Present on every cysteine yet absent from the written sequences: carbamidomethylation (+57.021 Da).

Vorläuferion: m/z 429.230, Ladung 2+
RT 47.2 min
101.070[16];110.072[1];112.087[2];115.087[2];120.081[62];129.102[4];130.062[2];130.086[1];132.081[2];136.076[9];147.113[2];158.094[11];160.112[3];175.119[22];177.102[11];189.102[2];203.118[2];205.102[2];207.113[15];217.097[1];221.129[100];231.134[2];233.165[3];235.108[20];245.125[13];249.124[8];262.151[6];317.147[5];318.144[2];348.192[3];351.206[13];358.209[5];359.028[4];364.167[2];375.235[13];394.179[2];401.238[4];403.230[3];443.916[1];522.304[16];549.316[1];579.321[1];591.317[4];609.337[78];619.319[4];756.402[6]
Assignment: TFSFISR (0.99)
Molecular formula: C40H60N10O11; Monoisotopic mass: 856.4443 Da; Share of listed intensity explained: 78%; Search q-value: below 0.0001; Neutral mass: 856.445 Da
Fragment matches: 175.119 (y1 +R), 262.151 (y2 +S), 375.235 (y3 +I), 522.304 (y4 +F), 609.337 (y5 +S), 756.402 (y6 +F), 249.124 (b2 +TF), 158.094 (y1-17), 245.125 (y2-17), 358.209 (y3-17), 318.144 (b3-18), 221.129 (a2), 207.113 (FS-28 internal), 217.097 (FS-18 internal), 235.108 (FS internal), 348.192 (SFI internal), 112.087 (R-17 immonium), 120.081 (F immonium)

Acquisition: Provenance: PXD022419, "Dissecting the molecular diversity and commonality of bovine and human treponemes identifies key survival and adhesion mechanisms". Sample details: material: cell pellet. Digested with trypsin. Mass spectrometer: Q Exactive.